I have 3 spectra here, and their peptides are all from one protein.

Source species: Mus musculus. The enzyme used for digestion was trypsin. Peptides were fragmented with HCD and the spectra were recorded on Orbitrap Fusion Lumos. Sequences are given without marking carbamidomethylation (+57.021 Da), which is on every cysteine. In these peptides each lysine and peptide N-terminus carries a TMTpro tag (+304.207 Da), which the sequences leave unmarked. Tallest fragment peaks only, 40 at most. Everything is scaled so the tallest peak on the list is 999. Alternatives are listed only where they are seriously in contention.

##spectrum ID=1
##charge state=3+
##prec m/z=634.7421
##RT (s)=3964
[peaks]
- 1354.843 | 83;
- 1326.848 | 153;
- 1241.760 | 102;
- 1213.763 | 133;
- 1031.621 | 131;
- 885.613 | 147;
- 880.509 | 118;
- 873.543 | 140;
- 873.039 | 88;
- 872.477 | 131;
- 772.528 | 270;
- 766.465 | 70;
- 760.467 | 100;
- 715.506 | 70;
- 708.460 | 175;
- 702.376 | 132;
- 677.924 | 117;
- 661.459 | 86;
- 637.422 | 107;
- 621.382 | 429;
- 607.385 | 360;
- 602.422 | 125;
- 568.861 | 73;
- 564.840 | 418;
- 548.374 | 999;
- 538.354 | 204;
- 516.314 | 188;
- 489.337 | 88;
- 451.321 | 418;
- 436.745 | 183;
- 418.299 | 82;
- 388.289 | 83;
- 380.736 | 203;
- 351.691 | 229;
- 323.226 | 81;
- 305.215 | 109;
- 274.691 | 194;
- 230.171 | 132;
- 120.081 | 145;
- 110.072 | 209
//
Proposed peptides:
* RLADLTGPIIPK: 99%
Fragment assignments:
y2	548.374
b9++	621.382
b8++	564.840
y1	451.321
b4++	380.736
y2++	274.691
b7++	516.314
a10	1326.848
b5	873.543
a9	1213.763
b7	1031.621
b10++	677.924
intact tag	305.215
b9	1241.760
b4	760.467
y3	661.459
b10	1354.843
b3++	323.226
Probable second peptide in the scan: LAILGIHNEVSK (3+), giving b2 489.337, y2 538.354, b3 602.422, y3 637.422, b4 715.506, y4 766.465, b5 772.528, y5 880.509, b6 885.613

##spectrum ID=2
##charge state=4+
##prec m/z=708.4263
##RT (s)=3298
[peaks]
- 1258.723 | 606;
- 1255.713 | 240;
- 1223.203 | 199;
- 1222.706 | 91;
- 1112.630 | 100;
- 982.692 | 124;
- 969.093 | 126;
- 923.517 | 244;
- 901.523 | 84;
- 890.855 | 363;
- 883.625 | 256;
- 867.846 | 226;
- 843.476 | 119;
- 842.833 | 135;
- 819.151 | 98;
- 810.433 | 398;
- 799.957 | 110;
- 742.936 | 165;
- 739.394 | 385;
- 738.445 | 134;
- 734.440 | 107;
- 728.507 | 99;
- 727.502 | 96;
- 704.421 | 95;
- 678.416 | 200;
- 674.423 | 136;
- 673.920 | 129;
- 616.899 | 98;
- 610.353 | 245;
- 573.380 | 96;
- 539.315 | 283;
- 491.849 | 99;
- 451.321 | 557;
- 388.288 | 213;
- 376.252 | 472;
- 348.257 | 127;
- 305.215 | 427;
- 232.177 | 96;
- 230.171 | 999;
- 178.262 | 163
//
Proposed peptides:
* AYAEALKENSYVKK: 99%
Fragment assignments:
y1	451.321
b1	376.252
intact tag	305.215
b5	810.433
b4	739.394
b2	539.315
y2	883.625
b3	610.353
b6	923.517
b7++	678.416
b8++	742.936
y9+++	674.423
y7++	738.445
y6++	673.920
a1	348.257
y3	982.692
b10++	843.476
b9++	799.957
y3++	491.849
y5++	616.899
y13+++	819.151
y4++	573.380

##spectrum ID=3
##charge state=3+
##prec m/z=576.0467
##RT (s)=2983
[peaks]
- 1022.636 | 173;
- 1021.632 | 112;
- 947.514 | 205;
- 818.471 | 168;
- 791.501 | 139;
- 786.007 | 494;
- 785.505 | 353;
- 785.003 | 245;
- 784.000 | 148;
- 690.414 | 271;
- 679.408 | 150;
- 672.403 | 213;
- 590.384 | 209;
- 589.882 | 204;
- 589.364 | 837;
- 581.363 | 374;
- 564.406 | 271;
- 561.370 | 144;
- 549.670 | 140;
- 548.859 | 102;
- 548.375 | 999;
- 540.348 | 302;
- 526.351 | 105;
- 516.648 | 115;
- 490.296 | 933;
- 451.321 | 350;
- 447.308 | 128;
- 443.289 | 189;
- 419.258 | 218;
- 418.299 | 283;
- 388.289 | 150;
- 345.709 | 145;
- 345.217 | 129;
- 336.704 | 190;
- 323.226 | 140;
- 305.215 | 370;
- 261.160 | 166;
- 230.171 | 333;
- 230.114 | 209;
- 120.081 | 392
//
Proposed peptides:
* GKVWVPK: 99%
Fragment assignments:
y2	548.375
b5-NH3++	581.363
intact tag	305.215
y1	451.321
b4++	540.348
b5++ isotope	590.384
b5++	589.882
b3++	447.308

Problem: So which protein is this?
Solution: Tropomodulin-1 (Tmod1, P49813).

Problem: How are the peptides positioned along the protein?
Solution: GKVWVPK (93-99), AYAEALKENSYVKK (215-228), RLADLTGPIIPK (343-354).

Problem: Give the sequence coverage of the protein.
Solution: The peptides include 33 of the 359 residues of the protein (9%).